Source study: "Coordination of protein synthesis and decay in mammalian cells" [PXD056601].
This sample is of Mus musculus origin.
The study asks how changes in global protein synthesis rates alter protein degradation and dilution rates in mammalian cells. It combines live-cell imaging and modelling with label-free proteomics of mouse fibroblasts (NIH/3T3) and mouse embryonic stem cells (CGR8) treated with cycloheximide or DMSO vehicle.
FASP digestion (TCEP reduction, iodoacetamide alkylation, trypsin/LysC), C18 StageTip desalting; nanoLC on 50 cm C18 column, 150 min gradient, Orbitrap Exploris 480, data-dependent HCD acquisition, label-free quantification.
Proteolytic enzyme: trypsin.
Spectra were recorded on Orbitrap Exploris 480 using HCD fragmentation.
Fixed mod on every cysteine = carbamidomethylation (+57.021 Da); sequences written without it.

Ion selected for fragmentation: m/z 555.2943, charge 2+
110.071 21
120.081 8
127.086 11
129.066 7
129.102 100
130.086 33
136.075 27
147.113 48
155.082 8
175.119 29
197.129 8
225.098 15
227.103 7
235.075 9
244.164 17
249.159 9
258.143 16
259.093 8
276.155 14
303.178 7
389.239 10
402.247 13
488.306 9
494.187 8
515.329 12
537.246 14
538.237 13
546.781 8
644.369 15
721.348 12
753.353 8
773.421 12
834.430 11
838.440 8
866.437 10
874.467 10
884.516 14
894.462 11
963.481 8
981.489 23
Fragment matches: 129.102 -> y1-H2O+, 147.113 -> y1+, 130.086 -> y1-NH3+, 136.075 -> Y immonium, 981.489 -> y8+, 258.143 -> y2-H2O+, 276.155 -> y2+, 721.348 -> b6+, 894.462 -> y7+, 834.430 -> b7+, 389.239 -> y3+, 488.306 -> y4+, 963.481 -> b8+, 546.781 -> p-NH3++, 494.187 -> int. SNYE
Best candidate: KSNYEVLEK (high)
Mods: none
Formula: C49H80N12O17
Calculated monoisotopic mass: 1108.5764 Da
Error: -2.2 ppm
Bond coverage: 6 of 8
Species: Mus musculus
Order not fixed by the main ion series: N3-E5